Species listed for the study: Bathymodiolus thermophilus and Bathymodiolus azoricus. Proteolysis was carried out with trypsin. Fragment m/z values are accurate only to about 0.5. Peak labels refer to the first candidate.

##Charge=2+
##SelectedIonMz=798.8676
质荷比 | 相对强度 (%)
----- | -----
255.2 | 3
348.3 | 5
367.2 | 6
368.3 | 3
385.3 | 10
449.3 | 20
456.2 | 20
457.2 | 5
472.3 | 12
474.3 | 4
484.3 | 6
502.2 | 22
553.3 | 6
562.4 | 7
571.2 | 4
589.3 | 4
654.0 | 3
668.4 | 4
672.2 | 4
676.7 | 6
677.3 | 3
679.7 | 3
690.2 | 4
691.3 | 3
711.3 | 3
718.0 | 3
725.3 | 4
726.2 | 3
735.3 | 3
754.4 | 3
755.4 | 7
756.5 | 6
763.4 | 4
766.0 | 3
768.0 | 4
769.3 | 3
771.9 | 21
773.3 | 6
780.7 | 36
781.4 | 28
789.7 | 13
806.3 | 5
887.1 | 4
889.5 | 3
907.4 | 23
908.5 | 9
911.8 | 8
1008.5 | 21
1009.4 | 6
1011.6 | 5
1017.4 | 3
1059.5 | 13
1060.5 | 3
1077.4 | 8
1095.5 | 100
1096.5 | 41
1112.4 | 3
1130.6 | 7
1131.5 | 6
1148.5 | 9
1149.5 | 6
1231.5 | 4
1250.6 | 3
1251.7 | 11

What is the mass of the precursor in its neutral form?
By the relation M = (m/z − 1.00728) × 2, M is 1595.721 Da.

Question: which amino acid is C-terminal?
It is lysine (K).

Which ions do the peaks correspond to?
y3 (348.3); y4 (449.3); y5 (562.4); y7 (806.3); y8 (907.4); y9 (1008.5); y10 (1095.5); y12 (1251.7); b5 (502.2); b6 (589.3); b7 (690.2); b11 (1148.5); y8-H2O (889.5); y10-H2O (1077.4); b5-H2O (484.3); b6-H2O (571.2); b7-H2O (672.2); b8-H2O (773.3); b10-H2O (1017.4); b11-H2O (1130.6); b12-H2O (1231.5); a5 (474.3); a8 (763.4); parent-H2O²⁺ (789.7); y8 13C (908.5); y9 13C (1009.4); y10 13C (1096.5); b11-H2O 13C (1131.5); b11 13C (1149.5)

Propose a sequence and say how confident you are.
EDTGVSTTDEITSNK 0.99